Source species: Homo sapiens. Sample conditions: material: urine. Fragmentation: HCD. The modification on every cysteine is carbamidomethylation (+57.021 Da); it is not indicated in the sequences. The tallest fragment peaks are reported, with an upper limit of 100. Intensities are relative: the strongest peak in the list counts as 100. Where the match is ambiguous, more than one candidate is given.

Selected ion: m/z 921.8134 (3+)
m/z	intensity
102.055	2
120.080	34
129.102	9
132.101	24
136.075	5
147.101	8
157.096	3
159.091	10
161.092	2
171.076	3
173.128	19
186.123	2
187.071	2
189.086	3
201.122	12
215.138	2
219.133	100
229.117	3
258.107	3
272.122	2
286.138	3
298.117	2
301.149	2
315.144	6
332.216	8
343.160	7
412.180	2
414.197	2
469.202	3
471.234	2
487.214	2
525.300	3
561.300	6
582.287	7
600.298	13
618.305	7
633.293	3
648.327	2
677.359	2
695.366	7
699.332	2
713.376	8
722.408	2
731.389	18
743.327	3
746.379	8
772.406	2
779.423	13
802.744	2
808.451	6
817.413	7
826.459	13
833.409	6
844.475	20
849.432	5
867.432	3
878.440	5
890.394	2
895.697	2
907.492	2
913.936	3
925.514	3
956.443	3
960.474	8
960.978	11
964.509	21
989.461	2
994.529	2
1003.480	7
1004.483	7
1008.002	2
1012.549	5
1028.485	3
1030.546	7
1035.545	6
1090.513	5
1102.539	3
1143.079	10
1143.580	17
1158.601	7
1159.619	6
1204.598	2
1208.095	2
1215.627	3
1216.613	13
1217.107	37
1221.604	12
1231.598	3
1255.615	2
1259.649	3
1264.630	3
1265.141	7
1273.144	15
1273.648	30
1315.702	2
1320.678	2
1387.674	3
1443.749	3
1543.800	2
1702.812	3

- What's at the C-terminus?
  Leucine or isoleucine (L/I)

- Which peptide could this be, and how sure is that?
  TSTASGLLLWQGVEVGEAGQGKDFISL (almost certain)

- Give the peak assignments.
  y2 219.133; Imm-F 120.080; b25²⁺+i 1273.648; y1 132.101; y9 964.509; b9 844.475; b8 731.389; b23²⁺+i 1143.580; b25²⁺ 1273.144; b9-H2O 826.459; b7-H2O 600.298; b24²⁺ 1216.613; y7 779.423; y2-H2O 201.122; y12 1221.604; y18²⁺+i 960.978; b23²⁺ 1143.079; Imm-W 159.091; internal-GV-CO 129.102; b8-H2O 713.376; y3 332.216; y18²⁺ 960.474; b7 618.305; b25-NH3²⁺+i 1265.141; b11 1158.601; b10 1030.546; b4-H2O 343.160; y10 1035.545; internal-WQ 315.144; b10-H2O 1012.549; internal-GEA 258.107; internal-GVE 286.138; y17²⁺ 867.432; internal-GV 157.096; b14 1443.749; b25-NH3²⁺ 1264.630; b2-H2O 171.076; b2 189.086; internal-VE 229.117; b12 1215.627; b24-NH3²⁺ 1208.095; internal-GKD 301.149; b3-H2O 272.122; b6-H2O 487.214; y19-H2O²⁺ 1008.002; internal-GK 186.123; y13 1320.678; Imm-E 102.055; y12-NH3 1204.598; a2 161.092; internal-GE 187.071; y8 907.492; internal-WQGV 471.234; internal-QGVE 414.197; y6 722.408